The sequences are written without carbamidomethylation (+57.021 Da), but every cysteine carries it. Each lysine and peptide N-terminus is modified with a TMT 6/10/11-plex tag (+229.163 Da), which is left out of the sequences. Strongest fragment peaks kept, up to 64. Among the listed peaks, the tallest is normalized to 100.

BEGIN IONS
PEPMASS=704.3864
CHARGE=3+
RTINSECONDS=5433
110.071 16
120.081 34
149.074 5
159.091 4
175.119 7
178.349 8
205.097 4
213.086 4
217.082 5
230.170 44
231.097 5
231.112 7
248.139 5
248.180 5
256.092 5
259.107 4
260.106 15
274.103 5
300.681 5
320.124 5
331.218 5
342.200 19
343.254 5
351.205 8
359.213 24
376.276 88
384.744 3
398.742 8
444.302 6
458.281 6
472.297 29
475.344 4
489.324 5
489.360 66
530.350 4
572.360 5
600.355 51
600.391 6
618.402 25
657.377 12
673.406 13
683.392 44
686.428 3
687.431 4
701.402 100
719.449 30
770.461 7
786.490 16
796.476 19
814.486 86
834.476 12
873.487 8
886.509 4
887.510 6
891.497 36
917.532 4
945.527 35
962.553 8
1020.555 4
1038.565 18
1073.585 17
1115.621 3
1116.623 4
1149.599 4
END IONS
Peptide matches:
1) EIQTIMQFGDTEIK (favoured, 70%)
2) EIQTLMQFGDTEIK (outside chance, 25%)
Mass alone cannot separate the I and L versions.
Observed mass: 2110.137 Da
Fragment annotation (first sequence): 701.402 (b4) | 376.276 (y1) | 814.486 (b5) | 489.360 (y2) | 600.355 (b3) | 683.392 (b4-H2O) | 230.170 (tag ion) | 891.497 (y6) | 945.527 (b6) | 120.081 (imm(F)) | 719.449 (y4) | 472.297 (b2) | 618.402 (y3) | 359.213 (b1) | 796.476 (b5-H2O) | 1038.565 (y7) | 1073.585 (b7) | 786.490 (a5) | 260.106 (int MQ) | 673.406 (a4) | 834.476 (y5) | 873.487 (y6-H2O) | 600.391 (y3-H2O) | 444.302 (a2) | 231.097 (int TE) | 572.360 (a3) | 320.124 (int FGD) | 256.092 (int GDT-H2O) | 331.218 (a1) | 217.082 (int DT) | 274.103 (int GDT) | 213.086 (int TE-H2O) | 1149.599 (y8-NH3) | 205.097 (int FG) | 1020.555 (y7-H2O) | 917.532 (a6)

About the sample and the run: Species in the dataset: Homo sapiens and Mus musculus. Sample conditions: material: patient-derived xenograft tumor; clinical group: ER-positive breast cancer; fraction: 05. Proteolysis: trypsin. Fragmentation: HCD; instrument: LTQ Orbitrap.